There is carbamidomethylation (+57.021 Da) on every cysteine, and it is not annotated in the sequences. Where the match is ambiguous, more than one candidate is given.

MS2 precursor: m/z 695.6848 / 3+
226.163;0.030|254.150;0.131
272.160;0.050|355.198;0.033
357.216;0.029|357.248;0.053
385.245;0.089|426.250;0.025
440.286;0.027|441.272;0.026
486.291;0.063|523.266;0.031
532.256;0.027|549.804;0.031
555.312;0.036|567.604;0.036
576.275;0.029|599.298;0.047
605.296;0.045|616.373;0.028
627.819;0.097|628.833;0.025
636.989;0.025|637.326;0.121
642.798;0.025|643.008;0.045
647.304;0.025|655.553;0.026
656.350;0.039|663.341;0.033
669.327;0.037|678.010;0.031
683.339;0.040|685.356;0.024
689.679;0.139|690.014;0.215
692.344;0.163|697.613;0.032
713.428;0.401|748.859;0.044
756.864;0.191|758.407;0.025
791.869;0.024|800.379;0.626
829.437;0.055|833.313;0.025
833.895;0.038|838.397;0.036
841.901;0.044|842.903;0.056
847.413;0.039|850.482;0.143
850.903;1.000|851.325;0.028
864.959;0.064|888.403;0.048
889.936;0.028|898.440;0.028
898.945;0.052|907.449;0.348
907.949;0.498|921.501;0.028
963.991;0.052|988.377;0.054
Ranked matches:
* GTLLTSEECLMHPTIQVR - 99%
Modifications: only the fixed ones
Chemical formula: C88H149N25O29S2
Precursor mass error: -3.3 ppm
Intensity explained: 77%
Cleavages seen: 10 of 17
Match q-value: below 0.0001
Neutral mass: 2084.033 Da
Fragment ions:
* 616.373 = y5
* 713.428 = y6
* 357.216 = y6^2
* 850.482 = y7
* 627.819 = y10^2
* 692.344 = y11^2
* 756.864 = y12^2
* 800.379 = y13^2
* 850.903 = y14^2
* 907.449 = y15^2
* 605.296 = y15^3
* 963.991 = y16^2
* 272.160 = b3
* 385.245 = b4
* 486.291 = b5
* 683.339 = y11-H2O^2
* 791.869 = y13-NH3^2
* 841.901 = y14-H2O^2
* 898.440 = y15-H2O^2
* 898.945 = y15-NH3^2
* 254.150 = b3-H2O
* 555.312 = b6-H2O
* 357.248 = a4
* 689.679 = p-H2O^3
* 690.014 = p-NH3^3
* 907.949 = y15^2 13C

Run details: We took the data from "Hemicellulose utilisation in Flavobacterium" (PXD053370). The material is from Flavobacterium sp. F52. Recorded for this sample: material: whole cells; medium: minimal A medium with glucose. Proteolysis was carried out with trypsin. These spectra were measured on Orbitrap Fusion.